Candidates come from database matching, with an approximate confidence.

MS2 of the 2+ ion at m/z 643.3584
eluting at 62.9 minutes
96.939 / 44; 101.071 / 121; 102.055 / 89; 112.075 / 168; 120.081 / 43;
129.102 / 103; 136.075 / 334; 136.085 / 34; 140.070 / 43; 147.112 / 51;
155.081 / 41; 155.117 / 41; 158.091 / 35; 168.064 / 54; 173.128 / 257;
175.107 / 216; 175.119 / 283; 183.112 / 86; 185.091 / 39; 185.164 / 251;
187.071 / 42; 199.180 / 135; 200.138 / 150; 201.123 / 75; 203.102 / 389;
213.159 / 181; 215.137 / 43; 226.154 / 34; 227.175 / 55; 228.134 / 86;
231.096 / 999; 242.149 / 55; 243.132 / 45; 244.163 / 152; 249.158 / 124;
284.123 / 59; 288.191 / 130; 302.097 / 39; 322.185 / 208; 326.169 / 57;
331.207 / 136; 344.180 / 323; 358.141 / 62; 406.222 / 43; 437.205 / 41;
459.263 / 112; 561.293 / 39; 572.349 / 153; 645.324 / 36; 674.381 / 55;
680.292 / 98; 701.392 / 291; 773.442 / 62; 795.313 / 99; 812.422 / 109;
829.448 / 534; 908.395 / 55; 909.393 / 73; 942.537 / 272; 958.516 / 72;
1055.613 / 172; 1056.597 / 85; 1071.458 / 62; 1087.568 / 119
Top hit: TELLQEIQGVR
Match confidence: 0.99
Modifications: none; Chemical formula: C55H96N16O19; Matched intensity: 52%; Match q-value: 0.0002; Organism: Nitrospira moscoviensis; Measured neutral mass: 1284.702 Da
Ions assigned: 231.096 b2, 829.448 y7, 203.102 a2, 344.180 b3, 701.392 y6, 175.119 y1, 942.537 y8, 1055.613 y9, 572.349 y5, 331.207 y3, 199.180 internal LL-CO, 101.071 imm Q, 459.263 y4, 812.422 y7-NH3, 102.055 imm E, 326.169 b3-H2O, 242.149 internal LQ, 227.175 internal LL, 243.132 internal EL, 215.137 internal EL-CO, 406.222 y7-H2O^2, 158.091 y1-NH3

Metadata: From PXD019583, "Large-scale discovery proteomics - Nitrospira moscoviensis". The material is from Nitrospira moscoviensis. Recorded for this sample: run type: fraction series; strain: M-1; genome: NZ_CP011801.1; material: cells; medium: NOB mineral salts medium with nitrite; setting: membrane bioreactor, steady state; extract: soluble protein fraction, high pH reversed-phase fractionated; fraction: high pH fraction 3. Proteins were proteolysed with trypsin. Spectra were acquired on Q Exactive.